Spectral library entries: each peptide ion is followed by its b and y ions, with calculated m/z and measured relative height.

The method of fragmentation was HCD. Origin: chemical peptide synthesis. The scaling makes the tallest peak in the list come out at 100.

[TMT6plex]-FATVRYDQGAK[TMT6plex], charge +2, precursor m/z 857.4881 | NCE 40
376.276 66 (y(1)+);
377.239 84 (b(1)+);
447.313 18 (y(2)+);
448.276 78 (b(2)+);
504.334 37 (y(3)+);
541.795 26 (b(7)++);
549.323 90 (b(3)+);
583.330 13 (y(8)++);
632.393 68 (y(4)+);
648.392 42 (b(4)+);
747.420 16 (y(5)+);
804.493 20 (b(5)+);
910.483 23 (y(6)+);
1066.584 16 (y(7)+);
1082.583 100 (b(7)+);
1337.737 8 (y(10)+)

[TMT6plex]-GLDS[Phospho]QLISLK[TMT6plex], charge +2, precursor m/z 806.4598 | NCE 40
287.192 33 (b(1)+);
376.276 100 (y(1)+);
400.276 23 (b(2)+);
489.360 26 (y(2)+);
515.303 68 (b(3)+);
576.392 57 (y(3)+);
689.476 26 (y(4)+);
802.560 13 (y(5)+);
930.619 7 (y(6)+)

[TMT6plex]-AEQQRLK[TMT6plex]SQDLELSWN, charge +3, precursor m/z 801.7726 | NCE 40
133.061 17 (y(1)+);
301.207 15 (b(1)+);
319.140 11 (y(2)+);
421.738 4 (b(5)++);
430.250 20 (b(2)+);
478.280 1 (b(6)++);
558.308 11 (b(3)+);
656.909 6 (b(7)++);
700.425 5 (b(8)++);
764.454 9 (b(9)++);
821.967 100 (b(10)++);
842.468 5 (b(5)+);
878.510 16 (b(11)++);
943.031 42 (b(12)++);
999.573 6 (b(13)++);
1043.089 2 (b(14)++)

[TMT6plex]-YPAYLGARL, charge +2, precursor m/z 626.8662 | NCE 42
132.102 3 (y(1)+);
288.203 8 (y(2)+);
359.240 3 (y(3)+);
382.227 3 (y(7)++);
393.234 100 (b(1)+);
416.262 17 (y(4)+);
490.286 7 (b(2)+);
529.346 8 (y(5)+);
561.323 53 (b(3)+);
692.409 7 (y(6)+);
724.387 44 (b(4)+);
763.446 8 (y(7)+);
837.471 8 (b(5)+);
860.499 52 (y(8)+);
894.492 11 (b(6)+)

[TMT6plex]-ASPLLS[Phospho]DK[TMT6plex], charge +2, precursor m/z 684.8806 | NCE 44
301.207 77 (b(1)+);
376.276 100 (y(1)+);
388.239 62 (b(2)+);
485.292 5 (b(3)+);
491.303 11 (y(2)+);
598.376 24 (b(4)+);
711.460 6 (b(5)+)

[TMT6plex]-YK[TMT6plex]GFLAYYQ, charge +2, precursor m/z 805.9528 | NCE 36
147.076 18 (y(1)+);
310.140 17 (y(2)+);
393.234 4 (b(1)+);
473.203 1 (y(3)+);
477.794 32 (b(4)++);
534.336 54 (b(5)++);
569.855 100 (b(6)++);
651.387 42 (b(7)++);
732.918 8 (b(8)++);
750.491 3 (b(2)+);
807.513 3 (b(3)+);
954.581 10 (b(4)+);
1067.665 10 (b(5)+);
1138.703 15 (b(6)+);
1301.766 6 (b(7)+)